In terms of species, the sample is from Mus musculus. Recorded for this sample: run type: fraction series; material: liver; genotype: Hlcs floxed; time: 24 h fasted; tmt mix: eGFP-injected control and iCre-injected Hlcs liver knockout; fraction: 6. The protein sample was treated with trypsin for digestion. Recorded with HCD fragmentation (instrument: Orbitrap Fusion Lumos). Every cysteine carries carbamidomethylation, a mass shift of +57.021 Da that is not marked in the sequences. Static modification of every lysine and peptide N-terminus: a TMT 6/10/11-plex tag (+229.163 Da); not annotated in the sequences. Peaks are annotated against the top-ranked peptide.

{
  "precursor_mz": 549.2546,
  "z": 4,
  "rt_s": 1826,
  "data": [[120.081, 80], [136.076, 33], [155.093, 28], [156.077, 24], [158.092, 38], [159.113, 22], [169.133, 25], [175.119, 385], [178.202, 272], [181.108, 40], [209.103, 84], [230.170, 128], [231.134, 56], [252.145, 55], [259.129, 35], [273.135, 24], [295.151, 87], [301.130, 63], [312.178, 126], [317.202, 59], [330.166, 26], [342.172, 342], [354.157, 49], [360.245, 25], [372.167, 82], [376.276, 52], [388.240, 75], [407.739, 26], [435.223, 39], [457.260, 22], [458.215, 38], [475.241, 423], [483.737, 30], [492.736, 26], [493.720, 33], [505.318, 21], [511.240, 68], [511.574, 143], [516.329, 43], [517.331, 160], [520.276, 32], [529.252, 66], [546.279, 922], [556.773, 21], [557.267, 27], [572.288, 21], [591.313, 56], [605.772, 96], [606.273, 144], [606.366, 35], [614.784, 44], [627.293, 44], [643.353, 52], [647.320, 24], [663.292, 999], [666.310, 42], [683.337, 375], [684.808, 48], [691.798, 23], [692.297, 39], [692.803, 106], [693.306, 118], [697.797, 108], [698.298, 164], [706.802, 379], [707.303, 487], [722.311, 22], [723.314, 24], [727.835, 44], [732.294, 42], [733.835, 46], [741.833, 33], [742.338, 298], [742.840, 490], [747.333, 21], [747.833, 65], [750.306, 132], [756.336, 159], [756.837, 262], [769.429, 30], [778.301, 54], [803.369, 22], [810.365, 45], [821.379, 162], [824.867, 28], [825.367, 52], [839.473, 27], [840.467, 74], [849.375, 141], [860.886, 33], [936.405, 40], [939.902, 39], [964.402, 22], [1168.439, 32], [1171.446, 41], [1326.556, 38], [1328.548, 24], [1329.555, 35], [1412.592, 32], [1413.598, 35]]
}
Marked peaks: Imm-F = 120.081; Imm-Y = 136.076; y1-NH3 = 158.092; y1 = 175.119; int HA-CO = 181.108; int HA = 209.103; tag ion = 230.170; int YH-CO = 273.135; y2-NH3 = 295.151; int YH = 301.130; y2 = 312.178; b1 = 317.202; y5²⁺ = 342.172; a2 = 360.245; int HAY = 372.167; b2 = 388.240; y7²⁺ = 435.223; y3-NH3 = 458.215; y3 = 475.241; b6²⁺ = 483.737; y8²⁺ = 492.736; y12³⁺ = 511.240; a3 = 520.276; y4-NH3 = 529.252; y4 = 546.279; b8²⁺ = 605.772; b4 = 663.292; y5-NH3 = 666.310; y5 = 683.337; b10-H2O²⁺ = 697.797; b10-H2O²⁺ 13C = 698.298; b10²⁺ = 706.802; b10²⁺ 13C = 707.303; b11-H2O²⁺ = 747.333; b11²⁺ = 756.336; b11²⁺ 13C = 756.837; b5 = 810.365; b12²⁺ = 824.867; b12²⁺ 13C = 825.367; b10 = 1412.592; b10 13C = 1413.598
ID: SACDFREDDSVHAYHR
P(correct): 99%
Mods: only the fixed ones
Error: +1.5 ppm
Matched intensity: 63%
Protein's organism: Mus musculus
Observed mass: 2192.989 Da